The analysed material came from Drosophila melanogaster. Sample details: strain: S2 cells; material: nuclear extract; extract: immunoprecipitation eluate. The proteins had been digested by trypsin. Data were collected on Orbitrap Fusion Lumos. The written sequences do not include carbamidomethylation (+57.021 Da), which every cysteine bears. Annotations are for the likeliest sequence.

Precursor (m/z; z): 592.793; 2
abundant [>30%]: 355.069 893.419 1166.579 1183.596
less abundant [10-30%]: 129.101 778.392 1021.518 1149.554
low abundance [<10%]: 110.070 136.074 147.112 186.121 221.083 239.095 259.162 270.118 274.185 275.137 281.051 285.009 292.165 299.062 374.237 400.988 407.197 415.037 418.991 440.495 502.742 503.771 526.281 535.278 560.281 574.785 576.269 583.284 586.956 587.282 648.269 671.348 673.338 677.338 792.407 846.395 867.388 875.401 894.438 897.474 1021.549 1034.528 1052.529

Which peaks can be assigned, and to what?
129.10: y1-H2O; 136.07: immonium Y; 147.11: y1; 275.14: b2-NH3; 292.17: b2; 374.24: y3; 407.20: b3; 502.74: y9-NH3++; 677.34: y6; 778.39: y7; 875.40: y8-H2O; 893.42: y8; 1021.52: y9

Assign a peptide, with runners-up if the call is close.
YKDTSTDNLK (confidence 99%)

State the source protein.
E3 ubiquitin-protein ligase Bre1 (Bre1, Q9VRP9), residues 517 to 526.

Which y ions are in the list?
y1, y3, y6, y7, y8 and y9.

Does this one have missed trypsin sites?
Cleavage was missed after K2, for a total of 1.

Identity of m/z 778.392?
The peak at m/z 778.392 belongs to y7, i.e. the last 7 residues (TSTDNLK), charge 1+.